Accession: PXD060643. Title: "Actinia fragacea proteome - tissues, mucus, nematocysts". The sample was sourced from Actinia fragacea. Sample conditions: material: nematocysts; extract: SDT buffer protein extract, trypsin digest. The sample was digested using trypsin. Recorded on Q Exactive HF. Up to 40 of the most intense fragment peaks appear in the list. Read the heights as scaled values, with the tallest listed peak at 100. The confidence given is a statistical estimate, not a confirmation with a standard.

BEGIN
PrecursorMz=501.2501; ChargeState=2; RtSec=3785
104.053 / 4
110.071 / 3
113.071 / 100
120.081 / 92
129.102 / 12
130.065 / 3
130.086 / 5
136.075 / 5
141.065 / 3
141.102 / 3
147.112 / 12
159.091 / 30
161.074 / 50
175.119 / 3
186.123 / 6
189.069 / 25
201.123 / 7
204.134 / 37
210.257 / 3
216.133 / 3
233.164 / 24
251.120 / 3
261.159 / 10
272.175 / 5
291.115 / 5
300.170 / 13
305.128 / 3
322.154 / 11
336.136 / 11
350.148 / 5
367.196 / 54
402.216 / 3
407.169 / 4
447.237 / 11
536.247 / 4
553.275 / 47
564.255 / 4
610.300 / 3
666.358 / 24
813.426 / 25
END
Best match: GMFLWYGK (confidence 0.99)
Error: +1.6 ppm
Intensity explained: 78%
Bond coverage: 6 of 7
Fragment annotation: [(147.112, "y1"), (204.134, "y2"), (367.196, "y3"), (553.275, "y4"), (666.358, "y5"), (813.426, "y6"), (189.069, "b2"), (336.136, "b3"), (129.102, "y1-H2O"), (130.086, "y1-NH3"), (186.123, "y2-H2O"), (536.247, "y4-NH3"), (161.074, "a2"), (233.164, "int(FL-CO)"), (261.159, "int(FL)"), (272.175, "int(LW-CO)"), (300.170, "int(LW)"), (322.154, "int(WY-CO)"), (350.148, "int(WY)"), (407.169, "int(WYG)"), (447.237, "int(FLW)"), (610.300, "int(FLWY)"), (104.053, "immonium M"), (120.081, "immonium F"), (136.075, "immonium Y"), (159.091, "immonium W")]